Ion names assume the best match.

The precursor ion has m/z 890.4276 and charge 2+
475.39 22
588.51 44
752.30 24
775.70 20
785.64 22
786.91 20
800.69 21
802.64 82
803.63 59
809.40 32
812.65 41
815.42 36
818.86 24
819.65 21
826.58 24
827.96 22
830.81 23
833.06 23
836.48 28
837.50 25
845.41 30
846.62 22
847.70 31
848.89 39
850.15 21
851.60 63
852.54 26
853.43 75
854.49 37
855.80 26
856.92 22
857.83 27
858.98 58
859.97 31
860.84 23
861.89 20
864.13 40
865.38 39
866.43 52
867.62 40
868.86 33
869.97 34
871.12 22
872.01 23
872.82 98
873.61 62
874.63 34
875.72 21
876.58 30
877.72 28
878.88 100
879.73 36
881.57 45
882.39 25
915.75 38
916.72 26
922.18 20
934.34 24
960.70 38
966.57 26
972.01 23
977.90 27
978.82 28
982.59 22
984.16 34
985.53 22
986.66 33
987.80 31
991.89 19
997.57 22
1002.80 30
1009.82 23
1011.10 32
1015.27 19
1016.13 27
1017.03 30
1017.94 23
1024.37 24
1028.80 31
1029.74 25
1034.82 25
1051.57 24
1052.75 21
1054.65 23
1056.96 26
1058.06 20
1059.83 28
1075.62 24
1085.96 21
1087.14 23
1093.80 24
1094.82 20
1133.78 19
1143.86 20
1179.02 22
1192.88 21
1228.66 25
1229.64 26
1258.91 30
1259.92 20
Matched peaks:
475.39: y4
588.51: y5 +I
802.64: y7 +DV
915.75: y8 +I
1028.80: y9 +L
1143.86: y10 +D
1258.91: y11 +D
752.30: b7
865.38: b8 +L
1093.80: b10 +ID
1192.88: b11 +V
1075.62: b10-H2O
881.57: precursor-H2O(2+)
916.72: y8+i
1029.74: y9+i
1094.82: b10+i
1259.92: y11+i
Assignment: YDATADDLIDVIEGNR
Conf.: 0.90
Mods: none | Molecular formula: C75H118N20O30 | Monoisotopic mass: 1778.8323 Da | Backbone bonds with an ion: 8 of 15 | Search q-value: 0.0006 | Order taken from the database: Y1-A5, E13-R16

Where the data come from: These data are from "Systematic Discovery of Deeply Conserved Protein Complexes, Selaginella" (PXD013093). Source organism: Selaginella moellendorffii. Sample details: run type: fraction series; material: green tissue; extract: native protein extract, size exclusion chromatography; fraction: SEC fraction 23. Proteolysis: trypsin. Source instrument: Orbitrap Fusion Lumos. Fragment m/z values are accurate only to about 0.5.